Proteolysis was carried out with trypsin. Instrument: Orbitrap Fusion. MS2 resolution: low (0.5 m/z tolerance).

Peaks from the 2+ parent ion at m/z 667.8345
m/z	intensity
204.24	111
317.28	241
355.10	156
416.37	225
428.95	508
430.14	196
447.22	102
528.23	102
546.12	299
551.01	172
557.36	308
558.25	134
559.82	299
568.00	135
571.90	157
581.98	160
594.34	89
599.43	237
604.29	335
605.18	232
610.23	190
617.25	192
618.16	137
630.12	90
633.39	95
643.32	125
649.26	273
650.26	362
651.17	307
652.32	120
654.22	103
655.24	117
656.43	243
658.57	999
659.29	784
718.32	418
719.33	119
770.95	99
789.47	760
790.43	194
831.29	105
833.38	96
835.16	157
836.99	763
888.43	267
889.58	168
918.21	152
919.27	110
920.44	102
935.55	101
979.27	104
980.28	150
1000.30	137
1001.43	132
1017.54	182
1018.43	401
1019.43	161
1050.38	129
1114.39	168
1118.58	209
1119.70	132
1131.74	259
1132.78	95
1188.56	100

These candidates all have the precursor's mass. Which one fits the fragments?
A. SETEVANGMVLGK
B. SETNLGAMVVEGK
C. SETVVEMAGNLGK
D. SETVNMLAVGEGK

Option A. The b and y ions that match come to 17 for A, 7 for B, 9 for C and 7 for D.

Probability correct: 99%
Annotated peaks: 658.57 = precursor-H2O++, 789.47 = y8+, 428.95 = b4-H2O+, 718.32 = y7+, 1018.43 = b10+, 604.29 = y6+, 546.12 = b5+, 559.82 = y11++, 888.43 = y9+, 317.28 = y3+, 416.37 = y4+, 1118.58 = y11+, 430.14 = b4-H2O+ isotope, 790.43 = y8+ isotope, 617.25 = b6+, 1017.54 = y10+, 889.58 = y9+ isotope, 1019.43 = b10+ isotope, 1119.70 = y11+ isotope, 719.33 = y7+ isotope, 204.24 = y2+, 528.23 = b5-H2O+, 447.22 = b4+, 1188.56 = b12+